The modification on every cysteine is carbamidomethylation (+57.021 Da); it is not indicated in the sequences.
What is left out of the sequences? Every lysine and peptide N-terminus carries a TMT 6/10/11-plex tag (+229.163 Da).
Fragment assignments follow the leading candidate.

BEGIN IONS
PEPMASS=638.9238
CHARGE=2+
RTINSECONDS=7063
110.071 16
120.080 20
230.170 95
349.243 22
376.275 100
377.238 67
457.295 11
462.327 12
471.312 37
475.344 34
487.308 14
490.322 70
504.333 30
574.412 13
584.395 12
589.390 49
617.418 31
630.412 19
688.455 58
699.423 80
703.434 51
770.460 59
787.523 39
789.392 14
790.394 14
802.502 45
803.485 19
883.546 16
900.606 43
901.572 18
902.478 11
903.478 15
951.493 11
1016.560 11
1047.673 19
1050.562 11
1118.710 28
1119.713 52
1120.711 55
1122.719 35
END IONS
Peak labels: 376.275: y1 | 475.344: y2 | 574.412: y3 | 688.455: y4 | 787.523: y5 | 900.606: y6 | 377.238: b1 | 490.322: b2 | 589.390: b3 | 703.434: b4 | 802.502: b5 | 901.572: b6 | 349.243: a1 | 462.327: a2 | 630.412: parent-17^2 | 120.080: imm. F | 230.170: intact tag
Proposed peptide: FLVNVVK [99%]
Chemical formula: C56[13C]8H107N11[15N]2O13
Error: +0.8 ppm
Matched intensity: 56%
Bonds covered: 6 of 6
Protein's organism: Felis catus
Stretches of unproven order: none

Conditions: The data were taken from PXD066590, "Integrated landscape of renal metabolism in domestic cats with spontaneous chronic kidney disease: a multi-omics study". Sample from Felis catus. Sample details: material: kidney medulla. The proteins were cleaved with trypsin. Source instrument: Orbitrap Fusion Lumos.